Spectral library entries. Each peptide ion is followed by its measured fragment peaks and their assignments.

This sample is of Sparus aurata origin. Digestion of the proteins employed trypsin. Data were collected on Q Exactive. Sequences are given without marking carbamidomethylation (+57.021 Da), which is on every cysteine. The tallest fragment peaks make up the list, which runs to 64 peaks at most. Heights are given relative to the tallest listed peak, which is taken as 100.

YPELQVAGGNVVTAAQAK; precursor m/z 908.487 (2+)
  129.102 40 = y1-H2O
  130.086 18 = y1-NH3
  136.075 47 = imm. Y
  144.332 15
  147.112 33 = y1
  155.081 16
  171.112 14 = int(VA)
  175.118 14
  199.107 19 = int(PE-CO)
  204.134 14
  218.149 16 = y2
  227.065 18
  227.101 49 = int(PE)
  231.097 40
  233.128 27 = a2
  241.081 14
  242.149 15 = int(LQ)
  259.091 14
  261.122 37 = b2
  301.114 21
  328.112 27
  340.186 37 = int(PEL)
  345.212 44
  386.202 41
  389.217 14
  390.165 61 = b3
  417.243 39 = y4
  442.021 23
  457.156 33
  463.208 15
  468.244 38 = int(PELQ)
  469.277 14
  475.166 20
  475.255 33 = a4
  488.282 25 = y5
  503.249 29 = b4
  520.276 18
  567.313 31 = int(PELQV)
  573.262 22
  576.293 15
  589.329 45 = y6
  604.208 19
  631.308 30 = b5
  667.315 17
  688.397 24 = y7
  702.380 22 = a6
  730.380 32 = b6
  816.348 21
  958.533 24 = y10
  960.399 20
  1015.551 68 = y11
  1034.492 24
  1079.474 18
  1086.585 100 = y12
  1162.549 28
  1185.655 50 = y13
  1239.501 18
  1249.583 44
  1296.697 19 = y14-NH3
  1303.503 17
  1313.711 35 = y14
  1370.644 32
  1426.801 16 = y15
  1469.704 23
Match probability: 99%

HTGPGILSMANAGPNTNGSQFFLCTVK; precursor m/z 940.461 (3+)
  201.086 13
  201.122 7 = int(LS)
  212.101 20 = int(PN)
  214.117 13
  239.112 18 = b2
  269.122 8 = int(GPN)
  272.122 9
  300.153 14
  313.148 10 = int(PNT)
  325.149 7
  343.159 32
  347.226 14 = y3
  348.186 7
  371.190 10
  397.205 8
  414.231 15
  442.227 44
  470.258 9
  477.227 7
  507.256 36 = y4
  541.295 19
  545.281 11 = b6-H2O
  563.289 21 = b6
  575.784 7 = b12²⁺
  590.310 12
  620.338 31 = y5
  669.352 9
  676.372 22 = b7
  703.394 14
  745.394 16 = b8-H2O
  763.404 15 = b8
  767.407 28 = y6
  797.881 9 = y14-H2O²⁺
  798.377 21 = y14-NH3²⁺
  806.887 15 = y14²⁺
  826.886 8 = y15-NH3²⁺
  835.901 7
  876.435 8 = b9-H2O
  894.445 16 = b9
  914.475 33 = y7
  965.480 23 = b10
  1001.557 7
  1035.493 9
  1042.531 14 = y8
  1079.521 24 = b11
  1129.566 15 = y9
  1132.552 8 = b12-H2O
  1150.560 43 = b12
  1186.585 37 = y10
  1189.570 9 = b13-H2O
  1190.560 14 = b13-NH3
  1194.673 8
  1207.580 45 = b13
  1211.692 100
  1235.605 16
  1300.628 25 = y11
  1322.728 19
  1339.751 23
  1401.671 14 = y12
  1438.815 25
  1595.749 7 = y14-NH3
  1612.767 13 = y14
  1652.770 7 = y15-NH3
  1669.786 12 = y15
Match probability: 99%

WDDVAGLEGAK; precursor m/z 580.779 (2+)
  84.045 16 = imm. E-H2O
  84.081 14 = imm. K-NH3
  86.097 100 = imm. L/I
  101.071 18
  102.055 10 = imm. E
  110.071 8
  112.087 14
  120.081 13
  129.102 62 = y1-H2O
  130.065 10
  130.086 9 = y1-NH3
  136.075 10
  147.112 19 = y1
  155.081 8
  157.096 36
  159.091 27 = imm. W
  170.059 11
  173.128 39
  175.118 68
  191.080 10
  201.065 9
  201.122 30 = y2-NH3
  215.138 13
  223.626 17
  226.081 10
  243.133 10
  244.092 10
  249.089 9
  272.135 7
  275.170 7 = y3
  277.084 10
  285.085 10
  342.176 12
  359.202 51
  371.191 13 = int(AGLE)
  394.223 26
  394.724 56
  395.130 8
  400.112 8
  405.142 11
  416.259 11
  428.235 9
  472.285 15
  501.771 17
  515.327 18
  563.286 8
  574.317 9 = y6
  644.369 26
  645.354 14 = y7
  657.328 10
  658.331 11
  661.411 8
  731.444 7
  732.447 13
  757.452 24
  813.454 19
  817.463 9
  846.461 12
  859.448 10 = y9
  885.509 17
  886.439 14
  974.469 8 = y10
  984.514 19
  1002.527 8
Match probability: 90%